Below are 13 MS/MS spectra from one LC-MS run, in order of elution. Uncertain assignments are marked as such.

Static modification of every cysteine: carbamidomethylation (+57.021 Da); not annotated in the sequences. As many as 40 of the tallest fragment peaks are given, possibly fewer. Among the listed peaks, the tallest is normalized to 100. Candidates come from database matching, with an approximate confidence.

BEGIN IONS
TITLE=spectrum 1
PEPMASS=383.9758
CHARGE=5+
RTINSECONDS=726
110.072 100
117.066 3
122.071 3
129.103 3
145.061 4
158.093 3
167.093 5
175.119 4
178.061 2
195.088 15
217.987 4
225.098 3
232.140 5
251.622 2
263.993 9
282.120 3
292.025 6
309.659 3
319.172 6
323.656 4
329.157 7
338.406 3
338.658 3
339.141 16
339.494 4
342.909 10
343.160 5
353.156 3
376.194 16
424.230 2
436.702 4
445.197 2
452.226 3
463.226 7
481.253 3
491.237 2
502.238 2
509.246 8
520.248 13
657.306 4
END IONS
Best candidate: HGSGLGHSSSHSQHGSGSGR, probability 75% / something unlisted, probability 25%
Fragment annotation: Imm-H 110.072, internal-GS-CO 117.066, internal-GS 145.061, y1-NH3 158.093, a2 167.093, y1 175.119, b2 195.088, internal-HS 225.098, y2 232.140, y6-H2O++ 251.622, b3 282.120, y3 319.172, b7++ 323.656, y7++ 329.157, b4 339.141, internal-HSQ 353.156, y4 376.194, a5 424.230, y9++ 436.702, b10-H2O++ 445.197, b5 452.226, y5 463.226, a6 481.253, b6-H2O 491.237, y6-H2O 502.238, b6 509.246, y6 520.248, y7 657.306

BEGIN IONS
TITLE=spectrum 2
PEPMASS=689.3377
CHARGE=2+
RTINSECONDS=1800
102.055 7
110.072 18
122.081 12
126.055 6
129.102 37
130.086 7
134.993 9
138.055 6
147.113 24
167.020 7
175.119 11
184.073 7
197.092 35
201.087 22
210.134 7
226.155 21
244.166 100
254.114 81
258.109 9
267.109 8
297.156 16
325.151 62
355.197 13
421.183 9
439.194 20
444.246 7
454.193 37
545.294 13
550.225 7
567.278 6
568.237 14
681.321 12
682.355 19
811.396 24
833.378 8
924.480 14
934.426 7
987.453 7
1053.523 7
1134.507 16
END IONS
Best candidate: VN(-nh3)GAEIEHTAEPK, probability 75% / something unlisted, probability 25%
Fragment annotation: Imm-E 102.055, Imm-H 110.072, y1-H2O 129.102, y1-NH3 130.086, y1 147.113, b2 197.092, internal-AE 201.087, y2-H2O 226.155, y2 244.166, b3 254.114, internal-GAE 258.109, internal-EH 267.109, a4 297.156, b4 325.151, y3-H2O 355.197, internal-EHTA 439.194, y4 444.246, b5 454.193, y5 545.294, b6 567.278, y6 682.355, y7 811.396, b8 833.378, y8 924.480, b9 934.426, b10-H2O 987.453, y9 1053.523, b11 1134.507

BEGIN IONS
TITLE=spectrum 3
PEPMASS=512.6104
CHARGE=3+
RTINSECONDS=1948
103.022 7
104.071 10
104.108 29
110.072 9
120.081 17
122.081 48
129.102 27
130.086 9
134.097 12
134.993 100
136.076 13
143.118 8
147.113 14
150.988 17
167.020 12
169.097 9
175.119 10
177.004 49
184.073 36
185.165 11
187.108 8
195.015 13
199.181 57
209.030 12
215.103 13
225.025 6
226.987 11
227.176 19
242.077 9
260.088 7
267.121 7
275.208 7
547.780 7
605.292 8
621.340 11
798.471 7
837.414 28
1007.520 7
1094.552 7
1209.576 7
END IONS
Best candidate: LLVDSGLSESQMKK isolated at M+1, probability 99%
Fragment annotation: y1-H2O 129.102, y1-NH3 130.086, y1 147.113, a2 199.181, b2 227.176, internal-DSG-H2O 242.077, internal-DSG 260.088, y2 275.208, y10++ 547.780, y11++ 605.292, y5 621.340, y7 837.414, y9 1007.520, y10 1094.552, y11 1209.576

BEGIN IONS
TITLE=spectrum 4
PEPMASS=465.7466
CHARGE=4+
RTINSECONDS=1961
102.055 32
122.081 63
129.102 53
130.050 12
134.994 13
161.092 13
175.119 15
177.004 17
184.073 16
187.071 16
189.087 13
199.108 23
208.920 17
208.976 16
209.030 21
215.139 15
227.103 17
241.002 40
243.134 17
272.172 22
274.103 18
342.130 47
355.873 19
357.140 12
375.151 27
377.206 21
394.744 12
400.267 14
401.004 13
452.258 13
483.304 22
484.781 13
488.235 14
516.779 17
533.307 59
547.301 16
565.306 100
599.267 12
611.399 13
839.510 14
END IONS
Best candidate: TSGEIELPEDLKM(ox)KPR isolated at M+1, probability 99%
Fragment annotation: Imm-E 102.055, a2 161.092, y1 175.119, b2 189.087, y2 272.172, internal-SGE 274.103, internal-PED 342.130, b4-H2O 357.140, b4 375.151, y9+++ 377.206, y6++ 394.744, y3 400.267, y7++ 452.258, y4-CH4SO 483.304, y8-CH4SO++ 484.781, b5 488.235, y8++ 516.779, y9-CH4SO++ 533.307, y4 547.301, y9++ 565.306, b6-H2O 599.267, y5-CH4SO 611.399, y7-CH4SO 839.510

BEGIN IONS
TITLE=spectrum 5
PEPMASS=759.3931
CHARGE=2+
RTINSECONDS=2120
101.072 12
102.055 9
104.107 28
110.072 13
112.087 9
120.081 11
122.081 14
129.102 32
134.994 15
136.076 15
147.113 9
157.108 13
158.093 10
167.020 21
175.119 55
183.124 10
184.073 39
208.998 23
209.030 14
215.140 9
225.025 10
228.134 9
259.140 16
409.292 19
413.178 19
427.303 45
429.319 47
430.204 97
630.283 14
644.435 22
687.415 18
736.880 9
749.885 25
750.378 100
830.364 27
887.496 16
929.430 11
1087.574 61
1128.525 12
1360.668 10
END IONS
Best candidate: RASDAEAEVQALTR isolated at M+1, probability 99%
Fragment annotation: Imm-Q 101.072, Imm-E 102.055, Imm-R-NH3 112.087, y1-H2O 157.108, y1-NH3 158.093, y1 175.119, internal-LT 215.140, internal-VQ 228.134, y2-NH3 259.140, b4-NH3 413.178, b4 430.204, b6 630.283, y6 687.415, precursor-H2O++ 749.885, precursor-NH3++ 750.378, b8 830.364, y8 887.496, b9 929.430, y10 1087.574, b11 1128.525, y13 1360.668

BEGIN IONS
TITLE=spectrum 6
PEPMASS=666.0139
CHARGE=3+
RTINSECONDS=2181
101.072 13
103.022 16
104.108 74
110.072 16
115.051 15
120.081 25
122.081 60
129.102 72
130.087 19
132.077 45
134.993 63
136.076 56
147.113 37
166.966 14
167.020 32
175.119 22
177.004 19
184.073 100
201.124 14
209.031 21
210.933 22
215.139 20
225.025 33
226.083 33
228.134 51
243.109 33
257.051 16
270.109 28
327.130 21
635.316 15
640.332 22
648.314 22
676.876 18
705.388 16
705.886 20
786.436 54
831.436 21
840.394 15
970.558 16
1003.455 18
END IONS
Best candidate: NQGDVAGPGDLALPKEDAVK isolated at M+2, probability 90%
Fragment annotation: Imm-Q 101.072, y1-H2O 129.102, y1-NH3 130.087, y1 147.113, b2-NH3 226.083, b2 243.109, y13++ 676.876, y14++ 705.388, y14++ isotope 705.886, y7 786.436, y9 970.558

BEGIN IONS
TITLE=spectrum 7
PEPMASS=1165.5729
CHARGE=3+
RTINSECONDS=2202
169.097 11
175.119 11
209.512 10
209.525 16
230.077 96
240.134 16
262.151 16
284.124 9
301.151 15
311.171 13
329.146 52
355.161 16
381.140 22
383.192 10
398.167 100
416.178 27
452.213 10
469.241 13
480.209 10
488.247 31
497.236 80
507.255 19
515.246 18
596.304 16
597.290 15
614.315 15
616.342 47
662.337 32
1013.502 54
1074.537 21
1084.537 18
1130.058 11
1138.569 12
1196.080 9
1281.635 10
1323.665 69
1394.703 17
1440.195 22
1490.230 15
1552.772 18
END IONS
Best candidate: DNVSVVGSSSGIDQPAADAAVSAAPAAAPANDKPESR isolated at M+2, probability 90%
Fragment annotation: internal-PA 169.097, y1 175.119, b2 230.077, internal-PAA 240.134, y2 262.151, a3 301.151, internal-AAPA 311.171, b3 329.146, internal-PAAD 355.161, b4-H2O 398.167, b4 416.178, y4 488.247, b5-H2O 497.236, y9++ 507.255, b5 515.246, b6-H2O 596.304, b6-NH3 597.290, b6 614.315, y5 616.342, y13++ 662.337, y9 1013.502, y23++ 1074.537, y10 1084.537, y24-NH3++ 1130.058, y24++ 1138.569, y25++ 1196.080, y13 1323.665, y14 1394.703, y31++ 1440.195, y16 1552.772

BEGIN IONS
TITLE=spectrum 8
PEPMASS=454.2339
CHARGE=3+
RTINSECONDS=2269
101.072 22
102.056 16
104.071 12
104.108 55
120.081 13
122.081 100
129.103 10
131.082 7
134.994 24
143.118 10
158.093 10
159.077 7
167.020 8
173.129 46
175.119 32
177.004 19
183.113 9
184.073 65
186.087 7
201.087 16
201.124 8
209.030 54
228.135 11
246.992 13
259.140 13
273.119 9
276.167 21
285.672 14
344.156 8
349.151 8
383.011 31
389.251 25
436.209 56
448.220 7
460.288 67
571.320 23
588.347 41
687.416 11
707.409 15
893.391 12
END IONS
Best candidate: ASNAEAEVQALTR isolated at M+1, probability 99%
Fragment annotation: Imm-Q 101.072, Imm-E 102.056, a2 131.082, y1-NH3 158.093, b2 159.077, y1 175.119, y2-NH3 259.140, b3 273.119, y2 276.167, y5-H2O++ 285.672, b4 344.156, y3 389.251, y4 460.288, y5-NH3 571.320, y5 588.347, y6 687.416

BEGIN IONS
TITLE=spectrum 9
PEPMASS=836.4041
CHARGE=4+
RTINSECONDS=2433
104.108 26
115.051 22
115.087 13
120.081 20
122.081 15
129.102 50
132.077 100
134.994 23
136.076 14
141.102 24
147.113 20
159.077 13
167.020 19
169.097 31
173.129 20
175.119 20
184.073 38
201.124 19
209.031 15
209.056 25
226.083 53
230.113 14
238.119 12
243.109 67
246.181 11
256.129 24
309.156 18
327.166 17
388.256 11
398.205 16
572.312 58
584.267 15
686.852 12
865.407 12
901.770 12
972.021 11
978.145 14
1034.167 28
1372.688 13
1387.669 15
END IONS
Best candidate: NQPASAAADAEEEDSKIIEGPSKDELEEAAVK isolated at M+1, probability 60% / something unlisted, probability 40%
Fragment annotation: y1-H2O 129.102, y1 147.113, b2-NH3 226.083, internal-ASA 230.113, internal-PAS-H2O 238.119, b2 243.109, y2 246.181, internal-PAS 256.129, internal-PASA 327.166, y4 388.256, internal-PASAA 398.205, y13++ 686.852, y18++ 972.021, y13 1372.688

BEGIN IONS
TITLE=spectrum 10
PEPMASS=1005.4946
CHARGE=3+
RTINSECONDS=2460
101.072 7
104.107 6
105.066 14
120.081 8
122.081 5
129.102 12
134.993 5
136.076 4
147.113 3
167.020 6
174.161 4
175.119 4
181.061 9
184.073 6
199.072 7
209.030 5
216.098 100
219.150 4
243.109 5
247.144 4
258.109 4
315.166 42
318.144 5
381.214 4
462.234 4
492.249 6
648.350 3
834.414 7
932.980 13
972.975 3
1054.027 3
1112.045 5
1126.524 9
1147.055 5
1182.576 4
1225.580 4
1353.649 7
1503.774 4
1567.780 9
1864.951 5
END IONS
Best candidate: SQVFSTAADNQPTVTIQVYEGERPM(ox)TK isolated at M+1, probability 80% / SQVFSTAADNQPTVTIQVYEGERP(ox)MTK isolated at M+1, probability 20%
The site of the modification is ambiguous.
Fragment annotation, taking the likeliest candidate: Imm-Q 101.072, Imm-F 120.081, y1-H2O 129.102, Imm-Y 136.076, y1 147.113, b2-NH3 199.072, b2 216.098, internal-VF-CO 219.150, internal-NQ 243.109, internal-VF 247.144, internal-AAD 258.109, b3 315.166, b4 462.234, y4 492.249, y5 648.350, y7 834.414, y16++ 932.980, y18++ 1054.027, y9 1126.524, y20++ 1147.055, y21++ 1182.576, y10 1225.580, y11 1353.649, y13-CH4SO 1503.774, y13 1567.780, y16 1864.951

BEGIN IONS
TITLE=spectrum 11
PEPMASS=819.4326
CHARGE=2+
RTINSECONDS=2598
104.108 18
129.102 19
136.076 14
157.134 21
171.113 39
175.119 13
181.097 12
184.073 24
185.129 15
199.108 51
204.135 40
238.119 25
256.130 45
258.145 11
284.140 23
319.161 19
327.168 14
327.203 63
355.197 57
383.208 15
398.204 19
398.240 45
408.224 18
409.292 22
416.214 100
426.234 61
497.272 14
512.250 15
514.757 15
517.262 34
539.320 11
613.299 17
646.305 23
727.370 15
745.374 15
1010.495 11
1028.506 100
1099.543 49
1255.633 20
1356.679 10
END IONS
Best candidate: IAPTGVAPWVETPN(deam)GK, probability 99%
Fragment annotation: y1-H2O 129.102, a2 157.134, internal-VA 171.113, internal-PT-H2O 181.097, b2 185.129, internal-PT 199.108, y2 204.135, internal-PTG-H2O 238.119, internal-PTG 256.130, internal-TGV 258.145, internal-PW 284.140, y3 319.161, internal-APTG 327.168, internal-PTGV 355.197, internal-PWV 383.208, y4-H2O 398.204, y4 416.214, internal-PTGVA 426.234, internal-PWVE 512.250, y9++ 514.757, y5 517.262, b6 539.320, internal-PWVET 613.299, y6 646.305, y14++ 727.370, y7 745.374, y9-H2O 1010.495, y9 1028.506, y10 1099.543, y12 1255.633, y13 1356.679

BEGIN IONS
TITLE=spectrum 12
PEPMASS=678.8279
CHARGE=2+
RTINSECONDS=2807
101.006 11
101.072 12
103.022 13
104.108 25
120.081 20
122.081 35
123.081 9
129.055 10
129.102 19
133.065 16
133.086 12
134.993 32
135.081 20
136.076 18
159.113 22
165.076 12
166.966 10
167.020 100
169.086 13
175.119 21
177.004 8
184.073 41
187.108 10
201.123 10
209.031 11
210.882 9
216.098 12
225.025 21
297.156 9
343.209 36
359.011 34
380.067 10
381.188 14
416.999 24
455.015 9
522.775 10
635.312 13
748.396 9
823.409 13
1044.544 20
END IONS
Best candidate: SVSQMAFFDPAR isolated at M+1, probability 55% / something unlisted, probability 45%
Fragment annotation: Imm-Q 101.072, Imm-F 120.081, a2 159.113, y1 175.119, b2 187.108, y3 343.209, y7 823.409

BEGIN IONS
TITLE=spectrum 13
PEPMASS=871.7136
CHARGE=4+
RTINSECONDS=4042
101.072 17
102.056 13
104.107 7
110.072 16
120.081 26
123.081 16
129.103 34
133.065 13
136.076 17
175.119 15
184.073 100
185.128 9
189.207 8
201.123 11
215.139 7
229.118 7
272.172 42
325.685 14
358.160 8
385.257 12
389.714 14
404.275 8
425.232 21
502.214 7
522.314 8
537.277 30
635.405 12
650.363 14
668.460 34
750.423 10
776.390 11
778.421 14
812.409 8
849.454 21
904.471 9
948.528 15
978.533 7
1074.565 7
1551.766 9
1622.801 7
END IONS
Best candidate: HGLSAALQAVGSLEDILALAGSATEQEVDLHLPR isolated at M+2, probability 90%
Fragment annotation: Imm-Q 101.072, Imm-E 102.056, Imm-H 110.072, y1 175.119, internal-AL 185.128, internal-LS 201.123, internal-DI 229.118, y2 272.172, b7++ 325.685, internal-LED 358.160, y3 385.257, b8++ 389.714, b9++ 425.232, y4 522.314, b6 537.277, y5 635.405, b7 650.363, y6 750.423, y14++ 776.390, b8 778.421, b9 849.454, b10 948.528, y8 978.533, y20++ 1074.565, y14 1551.766, y15 1622.801

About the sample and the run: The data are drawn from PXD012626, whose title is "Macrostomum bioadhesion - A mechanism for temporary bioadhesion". Sample: Macrostomum lignano. The study identifies the proteins behind temporary adhesion in the flatworm Macrostomum lignano. Adhesive footprints from intact and tail-amputated worms, deglycosylated tail tissue, and lectin PNA pull-downs with blocked-lectin controls were analysed by LC-MS/MS after digestion with different proteases. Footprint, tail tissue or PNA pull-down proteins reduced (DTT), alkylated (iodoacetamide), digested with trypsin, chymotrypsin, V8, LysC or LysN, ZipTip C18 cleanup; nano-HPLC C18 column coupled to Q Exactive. The sample: strain: DV1. The sample was digested using trypsin. Fragmentation was carried out by HCD, with Q Exactive as the instrument.